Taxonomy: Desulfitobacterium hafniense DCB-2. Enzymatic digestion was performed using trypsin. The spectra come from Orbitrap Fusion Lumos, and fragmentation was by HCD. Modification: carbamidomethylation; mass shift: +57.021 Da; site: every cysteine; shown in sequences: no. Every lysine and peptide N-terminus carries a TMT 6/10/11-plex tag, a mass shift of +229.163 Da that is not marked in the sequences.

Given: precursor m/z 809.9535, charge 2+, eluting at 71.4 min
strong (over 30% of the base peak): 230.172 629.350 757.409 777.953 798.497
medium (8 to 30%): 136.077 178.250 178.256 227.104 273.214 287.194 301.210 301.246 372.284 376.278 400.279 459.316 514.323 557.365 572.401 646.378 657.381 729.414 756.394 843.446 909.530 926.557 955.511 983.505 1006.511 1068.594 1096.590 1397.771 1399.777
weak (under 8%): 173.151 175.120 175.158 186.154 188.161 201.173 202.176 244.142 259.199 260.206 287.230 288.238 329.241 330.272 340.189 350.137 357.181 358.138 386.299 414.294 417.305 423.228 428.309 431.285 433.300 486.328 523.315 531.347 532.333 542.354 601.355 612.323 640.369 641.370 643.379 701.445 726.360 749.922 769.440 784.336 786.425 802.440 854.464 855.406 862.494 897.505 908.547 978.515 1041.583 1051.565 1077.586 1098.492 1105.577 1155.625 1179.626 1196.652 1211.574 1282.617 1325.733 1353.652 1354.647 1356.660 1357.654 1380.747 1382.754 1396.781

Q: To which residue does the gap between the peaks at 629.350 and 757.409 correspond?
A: Between the peaks lies a gap of 128.059, matching glutamine (Q), for which the residue mass is 128.059.

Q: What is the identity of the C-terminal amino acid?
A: Lysine, i.e. K.

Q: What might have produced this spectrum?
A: GINDQPEIM[+15.9949]K
Estimated confidence: 0.99

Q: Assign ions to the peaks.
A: y1 376.28, y2 523.32, y5 862.49, y7 1105.58, b1 287.19, b2 400.28, b3 514.32, b4 629.35, b5 757.41, b6 854.46, b7 983.51, b8 1096.59, y2-64 459.32, y3-64 572.40, y4-64 701.45, y5-64 798.50, y6-64 926.56, y7-64 1041.58, y8-64 1155.63, b4-17 612.32, b9-64 1179.63, a1 259.20, a2 372.28, a3 486.33, a4 601.36, a5 729.41, a7 955.51, a8 1068.59, precursor-64^2+ 777.95, internal PEI 340.19, internal NDQ 358.14, whole tag 230.17

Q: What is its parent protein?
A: Lysine 2,3-aminomutase YodO family protein (Dhaf_1337, B8G275), residues 309 to 318.

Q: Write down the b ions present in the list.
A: b1, b2, b3, b4, b5, b6, b7 and b8.

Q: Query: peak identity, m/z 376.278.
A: For m/z 376.278, the assignment is y1: the last residue (K), charge 1+.